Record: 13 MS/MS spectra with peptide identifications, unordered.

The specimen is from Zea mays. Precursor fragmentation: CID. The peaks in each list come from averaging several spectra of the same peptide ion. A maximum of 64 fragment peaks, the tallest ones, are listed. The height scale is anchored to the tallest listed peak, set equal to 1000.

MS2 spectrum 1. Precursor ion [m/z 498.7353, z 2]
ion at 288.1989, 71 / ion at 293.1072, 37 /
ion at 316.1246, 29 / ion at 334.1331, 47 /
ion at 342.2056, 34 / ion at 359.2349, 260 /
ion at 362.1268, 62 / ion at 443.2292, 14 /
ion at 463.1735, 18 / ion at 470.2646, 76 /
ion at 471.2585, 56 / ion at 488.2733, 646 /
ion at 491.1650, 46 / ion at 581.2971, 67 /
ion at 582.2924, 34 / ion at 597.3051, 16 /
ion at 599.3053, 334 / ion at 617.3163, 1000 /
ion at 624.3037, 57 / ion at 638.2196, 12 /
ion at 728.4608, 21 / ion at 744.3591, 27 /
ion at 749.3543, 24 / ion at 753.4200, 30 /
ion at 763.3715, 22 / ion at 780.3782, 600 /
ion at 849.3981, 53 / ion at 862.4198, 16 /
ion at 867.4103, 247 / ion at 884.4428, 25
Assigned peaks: 288.1989 -> y2 +LR; 359.2349 -> y3 +A; 488.2733 -> y4 +E; 617.3163 -> y5 +E; 780.3782 -> y6 +Y; 867.4103 -> y7 +S; 638.2196 -> b5; 342.2056 -> y3-17; 470.2646 -> y4-18; 599.3053 -> y5-18; 849.3981 -> y7-18; 362.1268 -> b3-18; 491.1650 -> b4-18; 293.1072 -> internal-YE
Rank 1: ESYEEALR, 99%
Modifications: none | Theoretical neutral mass: 995.4560 Da

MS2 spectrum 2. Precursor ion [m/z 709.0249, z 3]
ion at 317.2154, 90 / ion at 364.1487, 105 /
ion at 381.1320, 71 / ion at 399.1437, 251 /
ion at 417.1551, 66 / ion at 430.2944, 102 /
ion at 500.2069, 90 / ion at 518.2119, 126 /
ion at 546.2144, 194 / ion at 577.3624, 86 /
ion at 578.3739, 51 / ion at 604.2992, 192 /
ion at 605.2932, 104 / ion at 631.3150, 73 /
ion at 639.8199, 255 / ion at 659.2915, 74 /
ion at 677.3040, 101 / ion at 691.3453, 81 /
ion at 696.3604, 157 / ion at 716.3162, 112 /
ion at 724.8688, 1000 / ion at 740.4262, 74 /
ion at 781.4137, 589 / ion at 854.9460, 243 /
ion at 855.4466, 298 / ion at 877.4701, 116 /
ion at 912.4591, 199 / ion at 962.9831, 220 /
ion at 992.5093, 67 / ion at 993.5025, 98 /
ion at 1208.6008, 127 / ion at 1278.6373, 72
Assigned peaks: 317.2154 -> y3 +GLK; 430.2944 -> y4 +I; 577.3624 -> y5 +F; 740.4262 -> y6 +Y; 877.4701 -> y7 +H; 992.5093 -> y8 +D; 604.2992 -> y10(2+) +SQ; 1278.6373 -> y11 +A; 639.8199 -> y11(2+); 696.3604 -> y12(2+) +L; 724.8688 -> y13(2+) +G; 781.4137 -> y14(2+) +L; 854.9460 -> y15(2+) +F; 912.4591 -> y16(2+) +D; 962.9831 -> y17(2+) +T; 417.1551 -> b4; 677.3040 -> b6 +FL; 631.3150 -> y11-17(2+); 399.1437 -> b4-18; 546.2144 -> b5-18; 659.2915 -> b6-18; 716.3162 -> b7-18; 364.1487 -> internal-TDF; 578.3739 -> y5 M+1; 855.4466 -> y15(2+) M+1
Rank 1: EATDFLGLASQDHYFIGLK, 99%
Modifications: none | Theoretical neutral mass: 2124.0528 Da

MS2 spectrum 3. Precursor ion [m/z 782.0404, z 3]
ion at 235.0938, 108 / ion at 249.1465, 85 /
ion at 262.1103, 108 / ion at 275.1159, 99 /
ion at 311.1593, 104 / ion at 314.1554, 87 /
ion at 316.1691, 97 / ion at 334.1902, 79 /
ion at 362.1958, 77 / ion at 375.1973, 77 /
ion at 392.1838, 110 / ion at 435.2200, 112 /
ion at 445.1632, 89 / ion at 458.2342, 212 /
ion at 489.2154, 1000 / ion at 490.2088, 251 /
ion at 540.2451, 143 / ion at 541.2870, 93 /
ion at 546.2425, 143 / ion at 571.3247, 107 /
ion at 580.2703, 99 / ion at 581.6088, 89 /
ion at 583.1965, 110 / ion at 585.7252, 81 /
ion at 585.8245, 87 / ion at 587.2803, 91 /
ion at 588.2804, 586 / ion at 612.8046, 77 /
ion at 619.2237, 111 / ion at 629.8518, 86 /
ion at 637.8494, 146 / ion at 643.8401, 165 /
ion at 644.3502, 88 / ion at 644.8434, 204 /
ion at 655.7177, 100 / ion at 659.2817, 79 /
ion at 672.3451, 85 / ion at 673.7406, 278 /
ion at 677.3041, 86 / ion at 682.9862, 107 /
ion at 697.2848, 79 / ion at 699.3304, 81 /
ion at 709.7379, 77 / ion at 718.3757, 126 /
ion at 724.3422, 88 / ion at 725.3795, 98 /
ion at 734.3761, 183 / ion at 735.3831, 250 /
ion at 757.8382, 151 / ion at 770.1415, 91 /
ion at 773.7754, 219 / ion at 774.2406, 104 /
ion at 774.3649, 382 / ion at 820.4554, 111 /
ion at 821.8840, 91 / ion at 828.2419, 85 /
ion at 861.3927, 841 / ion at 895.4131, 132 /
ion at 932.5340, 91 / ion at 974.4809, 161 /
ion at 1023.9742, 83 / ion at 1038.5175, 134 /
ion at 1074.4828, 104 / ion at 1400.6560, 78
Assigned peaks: 489.2154 -> y4; 588.2804 -> y5 +V; 774.3649 -> y6 +W; 861.3927 -> y7 +S; 974.4809 -> y8 +I; 262.1103 -> b2 +FN; 458.2342 -> b4 +PV; 734.3761 -> b6 +YL
Rank 1: FNPVYLFDEGSTISWVPC[+57.0215]GR, 90%
Modifications: carbamidomethylation on C18 | Theoretical neutral mass: 2343.0994 Da

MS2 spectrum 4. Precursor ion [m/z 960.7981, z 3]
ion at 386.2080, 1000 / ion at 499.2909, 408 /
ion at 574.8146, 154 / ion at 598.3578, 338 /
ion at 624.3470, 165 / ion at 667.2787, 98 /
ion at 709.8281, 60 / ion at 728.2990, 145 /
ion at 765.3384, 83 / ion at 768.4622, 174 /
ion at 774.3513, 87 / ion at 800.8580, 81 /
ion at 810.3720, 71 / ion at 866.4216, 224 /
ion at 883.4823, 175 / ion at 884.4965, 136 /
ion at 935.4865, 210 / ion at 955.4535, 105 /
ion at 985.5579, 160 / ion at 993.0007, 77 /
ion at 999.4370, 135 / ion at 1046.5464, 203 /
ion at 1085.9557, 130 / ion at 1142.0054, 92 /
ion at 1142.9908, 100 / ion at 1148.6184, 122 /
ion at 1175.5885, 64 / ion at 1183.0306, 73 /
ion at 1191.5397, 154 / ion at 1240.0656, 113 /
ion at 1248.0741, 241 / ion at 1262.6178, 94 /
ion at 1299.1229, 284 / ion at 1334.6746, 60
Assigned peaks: 386.2080 -> y4; 499.2909 -> y5 +I; 598.3578 -> y6 +V; 768.4622 -> y8 +GL; 883.4823 -> y9 +D; 1046.5464 -> y10 +Y; 1175.5885 -> y11 +E; 1262.6178 -> y12 +S; 667.2787 -> b12(2+); 774.3513 -> b14(2+) +IT; 999.4370 -> b18(2+); 1142.0054 -> b21(2+) +DGL; 1191.5397 -> b22(2+) +V; 1248.0741 -> b23(2+) +I; 765.3384 -> b14-18(2+); 800.8580 -> b15-18(2+); 1183.0306 -> b22-17(2+); 884.4965 -> y9 M+1
Rank 1: GHNFTLNASFDEITASEYDGLVIPGGR, 90%
Modifications: none | Theoretical neutral mass: 2879.3726 Da

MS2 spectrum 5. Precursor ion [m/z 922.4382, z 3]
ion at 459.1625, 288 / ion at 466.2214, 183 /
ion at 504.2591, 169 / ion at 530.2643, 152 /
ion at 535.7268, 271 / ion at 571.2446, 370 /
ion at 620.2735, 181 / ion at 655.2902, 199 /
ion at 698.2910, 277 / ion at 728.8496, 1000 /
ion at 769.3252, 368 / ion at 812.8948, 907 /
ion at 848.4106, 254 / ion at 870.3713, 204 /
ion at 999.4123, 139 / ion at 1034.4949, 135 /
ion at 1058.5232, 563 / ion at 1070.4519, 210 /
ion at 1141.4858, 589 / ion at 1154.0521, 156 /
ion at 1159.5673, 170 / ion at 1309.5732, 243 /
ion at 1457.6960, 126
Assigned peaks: 504.2591 -> y4; 1058.5232 -> y10; 1159.5673 -> y11 +T; 728.8496 -> y14(2+) +PAE; 812.8948 -> y16(2+) +PA; 848.4106 -> y17(2+) +A; 1034.4949 -> y21(2+); 1154.0521 -> y24(2+) +PAA; 459.1625 -> b4; 698.2910 -> b7 +PAA; 769.3252 -> b8 +A; 870.3713 -> b9 +T; 999.4123 -> b10 +E; 1070.4519 -> b11 +A; 1141.4858 -> b12 +A; 1309.5732 -> b14 +PA; 466.2214 -> internal-PAPAE
Rank 1: EEAEPAAATEAAPAPAETPSEAAVVEEK, 90%
Modifications: none | Theoretical neutral mass: 2764.2927 Da

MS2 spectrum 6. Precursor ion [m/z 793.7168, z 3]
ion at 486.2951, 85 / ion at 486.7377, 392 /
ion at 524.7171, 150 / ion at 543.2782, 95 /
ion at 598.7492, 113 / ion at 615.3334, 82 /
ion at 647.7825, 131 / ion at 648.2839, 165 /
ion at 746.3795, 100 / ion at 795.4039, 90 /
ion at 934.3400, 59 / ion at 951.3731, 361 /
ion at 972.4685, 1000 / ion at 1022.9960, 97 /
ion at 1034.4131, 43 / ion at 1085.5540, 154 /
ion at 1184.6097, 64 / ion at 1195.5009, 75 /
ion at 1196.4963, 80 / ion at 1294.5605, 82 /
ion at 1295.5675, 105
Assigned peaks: 486.2951 -> y4; 615.3334 -> y5 +E; 746.3795 -> y6 +M; 972.4685 -> y8 +PE; 486.7377 -> y8(2+); 1085.5540 -> y9 +I; 543.2782 -> y9(2+); 1184.6097 -> y10 +V; 951.3731 -> b8; 1195.5009 -> b10 +PF; 1294.5605 -> b11 +V; 934.3400 -> b8-17; 1196.4963 -> b10 M+1; 1295.5675 -> b11 M+1
Rank 1: FLQMSDDNPFVIPEMEPTLR, 90%
Modifications: none | Theoretical neutral mass: 2378.1287 Da

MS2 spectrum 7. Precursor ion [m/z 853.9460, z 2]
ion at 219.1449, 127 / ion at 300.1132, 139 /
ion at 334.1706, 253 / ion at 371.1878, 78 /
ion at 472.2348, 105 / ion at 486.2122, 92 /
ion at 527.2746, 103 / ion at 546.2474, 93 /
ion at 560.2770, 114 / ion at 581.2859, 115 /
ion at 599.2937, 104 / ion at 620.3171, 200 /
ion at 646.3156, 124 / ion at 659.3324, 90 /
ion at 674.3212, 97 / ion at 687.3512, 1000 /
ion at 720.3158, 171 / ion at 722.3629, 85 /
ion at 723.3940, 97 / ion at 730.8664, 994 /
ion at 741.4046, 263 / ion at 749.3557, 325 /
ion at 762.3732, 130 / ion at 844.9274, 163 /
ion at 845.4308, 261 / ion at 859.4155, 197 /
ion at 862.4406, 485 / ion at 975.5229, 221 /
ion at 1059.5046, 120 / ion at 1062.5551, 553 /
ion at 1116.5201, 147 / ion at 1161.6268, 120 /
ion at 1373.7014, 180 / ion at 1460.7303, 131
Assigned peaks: 620.3171 -> y6; 749.3557 -> y7 +E; 862.4406 -> y8 +L; 975.5229 -> y9 +I; 1062.5551 -> y10 +S; 1161.6268 -> y11 +V; 1373.7014 -> y13 +PD; 687.3512 -> y13(2+); 1460.7303 -> y14 +S; 730.8664 -> y14(2+); 334.1706 -> b3 +FVS; 546.2474 -> b5 +PD; 845.4308 -> b8 +VSI; 722.3629 -> y14-17(2+); 219.1449 -> a2; 844.9274 -> parent-18(2+); 300.1132 -> internal-SPD
Rank 1: FVSPDVSILESDSAIK, 99%
Modifications: none | Theoretical neutral mass: 1705.8774 Da

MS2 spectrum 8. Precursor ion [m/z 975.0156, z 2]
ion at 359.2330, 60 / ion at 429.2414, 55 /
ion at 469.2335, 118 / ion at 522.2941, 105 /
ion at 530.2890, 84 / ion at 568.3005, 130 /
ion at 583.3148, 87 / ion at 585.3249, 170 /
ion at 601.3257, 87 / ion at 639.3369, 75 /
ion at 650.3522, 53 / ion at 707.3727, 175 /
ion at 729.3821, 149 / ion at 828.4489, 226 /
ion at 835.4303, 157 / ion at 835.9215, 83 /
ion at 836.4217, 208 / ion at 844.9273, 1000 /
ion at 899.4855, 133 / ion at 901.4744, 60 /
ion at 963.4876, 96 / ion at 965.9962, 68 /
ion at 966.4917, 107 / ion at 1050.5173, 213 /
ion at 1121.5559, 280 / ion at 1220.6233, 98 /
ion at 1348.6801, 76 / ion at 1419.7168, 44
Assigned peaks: 359.2330 -> y3 +LAR; 522.2941 -> y4 +Y; 650.3522 -> y5 +Q; 707.3727 -> y6 +G; 835.4303 -> y7 +Q; 963.4876 -> y8 +Q; 1050.5173 -> y9 +S; 1121.5559 -> y10 +A; 1220.6233 -> y11 +V; 1348.6801 -> y12 +Q; 1419.7168 -> y13 +A; 844.9273 -> y16(2+) +PAT; 901.4744 -> y17(2+) +L; 429.2414 -> b4; 530.2890 -> b5 +T; 601.3257 -> b6 +A; 729.3821 -> b7 +Q; 828.4489 -> b8 +V; 899.4855 -> b9 +A; 835.9215 -> y16-18(2+); 836.4217 -> y16-17(2+); 583.3148 -> b6-18; 965.9962 -> parent-18(2+); 966.4917 -> parent-17(2+); 469.2335 -> internal-PATAQ; 568.3005 -> internal-PATAQV
Rank 1: FLPATAQVASQQGQYLAR, 99%
Modifications: none | Theoretical neutral mass: 1948.0167 Da

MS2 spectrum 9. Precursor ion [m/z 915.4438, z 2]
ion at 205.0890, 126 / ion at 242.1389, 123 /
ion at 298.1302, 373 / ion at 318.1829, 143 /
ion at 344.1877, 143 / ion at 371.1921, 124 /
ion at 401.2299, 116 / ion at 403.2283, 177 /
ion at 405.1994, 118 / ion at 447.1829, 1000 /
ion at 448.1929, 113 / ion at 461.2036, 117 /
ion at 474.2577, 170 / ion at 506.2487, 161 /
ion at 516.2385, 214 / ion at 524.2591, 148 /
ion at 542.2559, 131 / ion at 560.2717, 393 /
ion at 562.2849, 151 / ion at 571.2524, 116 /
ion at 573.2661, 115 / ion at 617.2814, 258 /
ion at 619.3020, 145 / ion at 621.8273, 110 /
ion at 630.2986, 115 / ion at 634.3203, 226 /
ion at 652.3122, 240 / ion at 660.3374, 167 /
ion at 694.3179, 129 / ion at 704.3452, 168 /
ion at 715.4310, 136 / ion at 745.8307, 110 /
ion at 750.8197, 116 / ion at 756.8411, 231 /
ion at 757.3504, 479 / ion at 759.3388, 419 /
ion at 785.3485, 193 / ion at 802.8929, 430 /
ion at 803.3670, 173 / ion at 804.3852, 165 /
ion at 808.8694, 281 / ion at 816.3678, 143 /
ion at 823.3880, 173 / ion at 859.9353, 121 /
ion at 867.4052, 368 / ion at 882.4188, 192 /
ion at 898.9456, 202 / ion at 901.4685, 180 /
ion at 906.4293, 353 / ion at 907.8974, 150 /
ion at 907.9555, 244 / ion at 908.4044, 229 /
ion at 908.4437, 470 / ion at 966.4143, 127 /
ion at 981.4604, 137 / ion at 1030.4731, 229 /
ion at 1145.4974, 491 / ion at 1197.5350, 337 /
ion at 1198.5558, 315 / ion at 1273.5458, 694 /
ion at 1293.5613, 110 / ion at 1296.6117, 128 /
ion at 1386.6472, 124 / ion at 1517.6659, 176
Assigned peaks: 652.3122 -> y5; 981.4604 -> y8 +TDL; 1197.5350 -> y10 +SE; 1296.6117 -> y11 +V; 756.8411 -> y13(2+) +SE; 205.0890 -> b2 +GF; 318.1829 -> b3 +L; 405.1994 -> b4 +S; 1293.5613 -> b12; 634.3203 -> y5-18; 804.3852 -> y14-18(2+); 516.2385 -> b5-18; 906.4293 -> parent-18(2+); 1198.5558 -> y10 M+1
Rank 1: GFLSEVSETDLDFDKK, 99%
Modifications: none | Theoretical neutral mass: 1828.8731 Da

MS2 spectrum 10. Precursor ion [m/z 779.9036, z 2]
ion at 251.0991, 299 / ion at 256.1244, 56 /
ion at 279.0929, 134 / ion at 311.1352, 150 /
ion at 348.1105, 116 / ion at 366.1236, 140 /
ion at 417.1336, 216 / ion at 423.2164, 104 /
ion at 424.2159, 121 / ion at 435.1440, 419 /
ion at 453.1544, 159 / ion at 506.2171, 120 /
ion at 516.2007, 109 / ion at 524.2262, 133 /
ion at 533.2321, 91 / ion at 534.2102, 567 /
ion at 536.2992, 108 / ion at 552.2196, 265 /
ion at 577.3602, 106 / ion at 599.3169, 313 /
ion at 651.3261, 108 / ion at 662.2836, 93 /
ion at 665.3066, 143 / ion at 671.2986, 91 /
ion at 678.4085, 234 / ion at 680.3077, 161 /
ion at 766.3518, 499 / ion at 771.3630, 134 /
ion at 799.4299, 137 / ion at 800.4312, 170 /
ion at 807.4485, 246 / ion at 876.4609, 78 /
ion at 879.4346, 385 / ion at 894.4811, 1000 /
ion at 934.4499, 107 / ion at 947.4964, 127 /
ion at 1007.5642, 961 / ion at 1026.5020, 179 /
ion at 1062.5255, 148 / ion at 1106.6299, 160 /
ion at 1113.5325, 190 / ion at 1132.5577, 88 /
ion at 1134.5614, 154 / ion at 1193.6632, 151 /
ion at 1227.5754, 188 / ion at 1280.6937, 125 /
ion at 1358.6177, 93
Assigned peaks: 577.3602 -> y5; 678.4085 -> y6 +T; 807.4485 -> y7 +E; 894.4811 -> y8 +S; 1007.5642 -> y9 +I; 1106.6299 -> y10 +V; 1193.6632 -> y11 +S; 1280.6937 -> y12 +S; 279.0929 -> b2 +DY; 366.1236 -> b3 +S; 453.1544 -> b4 +S; 552.2196 -> b5 +V; 665.3066 -> b6 +I; 876.4609 -> y8-18; 348.1105 -> b3-18; 435.1440 -> b4-18; 534.2102 -> b5-18; 251.0991 -> a2; 524.2262 -> a5
Rank 1: DYSSVISETGFILK, 99%
Modifications: none | Theoretical neutral mass: 1557.7926 Da

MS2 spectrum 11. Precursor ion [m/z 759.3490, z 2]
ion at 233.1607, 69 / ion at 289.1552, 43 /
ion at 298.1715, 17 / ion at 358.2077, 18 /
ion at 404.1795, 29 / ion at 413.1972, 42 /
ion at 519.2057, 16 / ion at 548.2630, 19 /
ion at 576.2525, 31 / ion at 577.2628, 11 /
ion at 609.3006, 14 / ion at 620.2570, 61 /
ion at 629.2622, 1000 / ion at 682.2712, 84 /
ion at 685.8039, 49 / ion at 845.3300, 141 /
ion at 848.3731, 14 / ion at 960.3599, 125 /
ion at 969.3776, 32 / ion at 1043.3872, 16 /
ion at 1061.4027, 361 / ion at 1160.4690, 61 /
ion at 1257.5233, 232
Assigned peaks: 289.1552 -> y2 +NR; 404.1795 -> y3 +D; 519.2057 -> y4 +D; 682.2712 -> y5 +Y; 845.3300 -> y6 +Y; 960.3599 -> y7 +D; 1061.4027 -> y8 +T; 1160.4690 -> y9 +V; 1257.5233 -> y10 +P; 629.2622 -> y10(2+); 685.8039 -> y11(2+) +I; 358.2077 -> b3 +FIP; 1043.3872 -> y8-18; 620.2570 -> y10-18(2+); 233.1607 -> a2; 298.1715 -> internal-PVT; 413.1972 -> internal-PVTD; 576.2525 -> internal-PVTDY; 577.2628 -> internal-PVTDY M+1
Rank 1: FIPVTDYYDDNR, 99%
Modifications: none | Theoretical neutral mass: 1516.6834 Da

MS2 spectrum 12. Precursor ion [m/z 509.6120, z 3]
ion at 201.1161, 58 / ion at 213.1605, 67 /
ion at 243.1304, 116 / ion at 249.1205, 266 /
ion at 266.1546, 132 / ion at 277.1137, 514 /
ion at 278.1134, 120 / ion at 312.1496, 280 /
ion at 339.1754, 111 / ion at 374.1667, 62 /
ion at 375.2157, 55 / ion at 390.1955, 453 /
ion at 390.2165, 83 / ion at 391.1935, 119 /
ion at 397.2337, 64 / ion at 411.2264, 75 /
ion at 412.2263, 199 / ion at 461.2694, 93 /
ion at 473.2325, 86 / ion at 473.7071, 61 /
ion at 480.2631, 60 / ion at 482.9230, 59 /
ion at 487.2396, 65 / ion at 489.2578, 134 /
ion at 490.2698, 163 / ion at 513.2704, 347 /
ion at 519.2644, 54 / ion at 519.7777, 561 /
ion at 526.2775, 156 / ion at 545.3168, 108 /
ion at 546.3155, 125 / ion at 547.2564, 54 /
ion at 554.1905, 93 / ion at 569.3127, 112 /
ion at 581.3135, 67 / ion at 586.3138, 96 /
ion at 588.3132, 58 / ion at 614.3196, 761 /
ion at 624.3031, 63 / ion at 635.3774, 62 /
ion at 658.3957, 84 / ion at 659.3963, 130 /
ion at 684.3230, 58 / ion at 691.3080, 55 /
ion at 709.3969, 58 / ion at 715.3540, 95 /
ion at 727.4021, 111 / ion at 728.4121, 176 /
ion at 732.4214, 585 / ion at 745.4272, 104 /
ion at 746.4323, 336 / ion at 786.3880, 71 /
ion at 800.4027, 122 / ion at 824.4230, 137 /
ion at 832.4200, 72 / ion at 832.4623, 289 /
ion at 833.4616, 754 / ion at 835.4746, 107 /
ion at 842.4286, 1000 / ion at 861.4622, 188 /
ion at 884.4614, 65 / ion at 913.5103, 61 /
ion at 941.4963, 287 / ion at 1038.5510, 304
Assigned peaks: 412.2263 -> y4; 513.2704 -> y5 +T; 614.3196 -> y6 +T; 727.4021 -> y7 +L; 842.4286 -> y8 +D; 941.4963 -> y9 +V; 1038.5510 -> y10 +P; 519.7777 -> y10(2+); 569.3127 -> y11(2+) +V; 277.1137 -> b2 +FE; 390.1955 -> b3 +I; 489.2578 -> b4 +V; 586.3138 -> b5 +P; 800.4027 -> b7 +VD; 913.5103 -> b8 +L; 266.1546 -> y2-18; 709.3969 -> y7-18; 824.4230 -> y8-18; 249.1205 -> a2; 461.2694 -> a4; 213.1605 -> internal-IV; 243.1304 -> internal-EI; 312.1496 -> internal-PVD; 411.2264 -> internal-VPVD; 526.2775 -> internal-PVDLT; 278.1134 -> b2 M+1; 391.1935 -> b3 M+1
Rank 1: FEIVPVDLTTGAHK, 99%
Modifications: none | Theoretical neutral mass: 1525.8140 Da

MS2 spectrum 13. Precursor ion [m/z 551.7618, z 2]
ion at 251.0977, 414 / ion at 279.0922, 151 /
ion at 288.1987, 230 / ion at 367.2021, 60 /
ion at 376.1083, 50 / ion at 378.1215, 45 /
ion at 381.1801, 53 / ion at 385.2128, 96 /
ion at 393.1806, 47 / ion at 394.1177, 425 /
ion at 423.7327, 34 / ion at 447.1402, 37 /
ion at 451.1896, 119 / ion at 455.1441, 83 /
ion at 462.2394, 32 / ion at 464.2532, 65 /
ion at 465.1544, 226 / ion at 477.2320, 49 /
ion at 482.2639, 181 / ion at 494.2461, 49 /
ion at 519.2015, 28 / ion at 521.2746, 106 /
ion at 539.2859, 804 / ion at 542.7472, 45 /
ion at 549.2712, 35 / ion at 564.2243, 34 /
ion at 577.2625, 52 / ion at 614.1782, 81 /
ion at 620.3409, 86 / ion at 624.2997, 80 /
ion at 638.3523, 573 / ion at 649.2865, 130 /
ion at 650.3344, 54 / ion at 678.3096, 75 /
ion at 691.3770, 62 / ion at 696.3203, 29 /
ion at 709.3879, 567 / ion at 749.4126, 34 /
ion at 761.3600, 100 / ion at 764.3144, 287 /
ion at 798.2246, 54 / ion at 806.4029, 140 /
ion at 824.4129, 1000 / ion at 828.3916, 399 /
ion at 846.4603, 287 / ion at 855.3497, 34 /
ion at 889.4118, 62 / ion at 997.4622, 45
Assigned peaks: 385.2128 -> y3 +HTK; 482.2639 -> y4 +P; 539.2859 -> y5 +G; 638.3523 -> y6 +V; 709.3879 -> y7 +A; 824.4129 -> y8 +D; 279.0922 -> b2 +DY; 394.1177 -> b3 +D; 465.1544 -> b4 +A; 564.2243 -> b5 +V; 855.3497 -> b8 +GPH; 367.2021 -> y3-18; 464.2532 -> y4-18; 521.2746 -> y5-18; 620.3409 -> y6-18; 691.3770 -> y7-18; 806.4029 -> y8-18; 376.1083 -> b3-18; 447.1402 -> b4-18; 251.0977 -> a2; 542.7472 -> parent-18(2+); 393.1806 -> internal-GPHT
Rank 1: DYDAVGPHTK, 99%
Modifications: none | Theoretical neutral mass: 1101.5091 Da